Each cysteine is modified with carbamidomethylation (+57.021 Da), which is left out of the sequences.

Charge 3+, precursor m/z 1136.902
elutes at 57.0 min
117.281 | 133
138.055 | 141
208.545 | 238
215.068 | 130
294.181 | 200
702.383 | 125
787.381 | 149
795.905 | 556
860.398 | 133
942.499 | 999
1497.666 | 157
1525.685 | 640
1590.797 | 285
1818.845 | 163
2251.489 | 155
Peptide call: CLQSGTLFRDEAFPPVPQSLGYKDLGPNSSK
Probability correct: 60%
Observed mass: 3407.684 Da
Assignments:
117.281 | 133 unassigned
138.055 | 141 unassigned
208.545 | 238 unassigned
215.068 | 130 unassigned
294.181 | 200 int. PPV
702.383 | 125 y_7
787.381 | 149 y_15-NH3^2+
795.905 | 556 y_15^2+
860.398 | 133 b_15^2+
942.499 | 999 y_18^2+
1497.666 | 157 unassigned
1525.685 | 640 b_13
1590.797 | 285 y_15
1818.845 | 163 b_16
2251.489 | 155 unassigned

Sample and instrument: The sample analysed here came from Homo sapiens. Recorded for this sample: run type: fraction series; material: kidney cortex biopsy, pooled; fraction: gel slice 09. Digested with trypsin. Measurements were performed with Q Exactive HF as the instrument.